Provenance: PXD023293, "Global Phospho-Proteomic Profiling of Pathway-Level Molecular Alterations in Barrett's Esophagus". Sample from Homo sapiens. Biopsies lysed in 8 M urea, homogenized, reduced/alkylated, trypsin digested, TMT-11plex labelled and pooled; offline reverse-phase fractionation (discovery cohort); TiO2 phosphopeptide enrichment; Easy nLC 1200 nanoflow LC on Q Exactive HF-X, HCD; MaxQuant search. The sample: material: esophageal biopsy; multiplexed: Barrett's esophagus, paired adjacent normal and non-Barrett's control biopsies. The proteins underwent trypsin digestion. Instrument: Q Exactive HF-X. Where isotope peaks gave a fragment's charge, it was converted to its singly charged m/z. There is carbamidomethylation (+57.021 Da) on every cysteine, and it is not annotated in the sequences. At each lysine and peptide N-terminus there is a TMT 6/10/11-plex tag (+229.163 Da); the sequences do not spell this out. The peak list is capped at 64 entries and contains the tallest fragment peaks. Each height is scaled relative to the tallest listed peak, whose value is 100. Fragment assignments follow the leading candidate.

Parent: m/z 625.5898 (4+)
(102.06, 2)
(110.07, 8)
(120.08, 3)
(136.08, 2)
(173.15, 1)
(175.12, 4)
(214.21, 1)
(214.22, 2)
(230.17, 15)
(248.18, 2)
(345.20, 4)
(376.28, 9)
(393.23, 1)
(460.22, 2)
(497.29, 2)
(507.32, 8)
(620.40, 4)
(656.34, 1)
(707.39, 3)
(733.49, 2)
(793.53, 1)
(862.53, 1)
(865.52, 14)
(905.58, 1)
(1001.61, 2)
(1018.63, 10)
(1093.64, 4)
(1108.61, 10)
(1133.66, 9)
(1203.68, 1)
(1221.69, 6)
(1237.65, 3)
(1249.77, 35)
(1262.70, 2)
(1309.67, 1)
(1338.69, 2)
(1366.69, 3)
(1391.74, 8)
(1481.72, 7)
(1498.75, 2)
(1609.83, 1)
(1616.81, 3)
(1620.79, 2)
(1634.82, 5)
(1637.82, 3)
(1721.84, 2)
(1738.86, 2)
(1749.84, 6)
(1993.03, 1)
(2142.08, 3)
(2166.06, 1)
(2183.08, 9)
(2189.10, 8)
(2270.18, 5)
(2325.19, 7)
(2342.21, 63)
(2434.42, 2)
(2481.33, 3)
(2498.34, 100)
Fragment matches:
immonium E	102.06
immonium Y	136.08
intact tag	230.17
y_1	376.28
b_1	393.23
b_4 2+	497.29
y_2	507.32
y_3	620.40
y_4	733.49
y_5	862.53
b_3	865.52
y_6-NH3	1001.61
y_6	1018.63
b_5	1108.61
y_7	1133.66
b_6	1237.65
y_8	1262.70
a_7	1338.69
b_7	1366.69
y_9	1391.74
b_8	1481.72
a_9	1609.83
y_11-H2O	1616.81
b_9-NH3	1620.79
y_11	1634.82
b_9	1637.82
y_12	1749.84
b_12	1993.03
Suggested sequence: YKDQDEEDRELIMK
Assignment confidence: 0.99
Monoisotopic mass: 2498.3295 Da
Share of listed intensity explained: 32%
Backbone bonds with an ion: 13 of 13
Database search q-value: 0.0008
Protein match: Ribosome quality control complex subunit NEMF (NEMF, O60524)
Species: Homo sapiens
Measured neutral mass: 2498.330 Da